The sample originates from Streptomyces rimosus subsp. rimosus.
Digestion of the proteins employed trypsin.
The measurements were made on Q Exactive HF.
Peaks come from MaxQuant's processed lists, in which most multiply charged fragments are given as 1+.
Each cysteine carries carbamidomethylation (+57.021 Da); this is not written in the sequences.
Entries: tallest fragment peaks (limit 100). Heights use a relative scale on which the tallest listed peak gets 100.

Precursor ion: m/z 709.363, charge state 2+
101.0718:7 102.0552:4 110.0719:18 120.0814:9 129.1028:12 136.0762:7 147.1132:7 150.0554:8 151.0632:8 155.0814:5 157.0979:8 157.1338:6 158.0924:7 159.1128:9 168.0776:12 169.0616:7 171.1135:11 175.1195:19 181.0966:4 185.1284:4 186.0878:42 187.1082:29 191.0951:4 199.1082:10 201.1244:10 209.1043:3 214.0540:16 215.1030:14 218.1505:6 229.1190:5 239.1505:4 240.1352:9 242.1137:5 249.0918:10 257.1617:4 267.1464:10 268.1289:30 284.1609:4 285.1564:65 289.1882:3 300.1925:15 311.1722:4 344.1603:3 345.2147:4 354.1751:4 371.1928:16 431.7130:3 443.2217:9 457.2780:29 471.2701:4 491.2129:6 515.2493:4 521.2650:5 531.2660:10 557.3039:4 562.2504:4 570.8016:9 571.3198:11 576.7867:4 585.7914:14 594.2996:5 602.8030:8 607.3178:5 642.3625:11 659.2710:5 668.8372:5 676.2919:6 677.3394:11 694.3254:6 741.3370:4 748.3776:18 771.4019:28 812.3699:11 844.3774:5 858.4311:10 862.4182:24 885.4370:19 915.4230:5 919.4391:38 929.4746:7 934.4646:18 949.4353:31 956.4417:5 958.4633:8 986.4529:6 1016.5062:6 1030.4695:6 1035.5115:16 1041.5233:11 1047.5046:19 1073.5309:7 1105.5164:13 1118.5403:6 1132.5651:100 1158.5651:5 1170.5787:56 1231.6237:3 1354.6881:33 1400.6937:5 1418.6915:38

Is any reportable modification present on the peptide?
The answer is no.

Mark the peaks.
Q immonium: 101.0718
Y immonium: 136.0762
y1-NH3: 158.0924
a2: 159.1128
y1: 175.1195
b2: 187.1082
b3: 300.1925
y9++: 431.7130
y6: 531.2660
y7: 694.3254
y9: 862.4182
y10: 919.4391
y11-NH3: 1030.4695
y11: 1047.5046
y12: 1118.5403
y13: 1231.6237

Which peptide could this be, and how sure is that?
#1 SVLAQGPAYGNAGGR: firm
Probably mixed in: QGVPTYEANPAAAK, charge 2, m/z 708.86; its peaks: y1 147.1132, b2 186.0878, y2 218.1505, b3 285.1564, y3 289.1882, y5 457.2780, y6 571.3198, y7 642.3625, y8 771.4019, y9 934.4646, y10 1035.5115, y11 1132.5651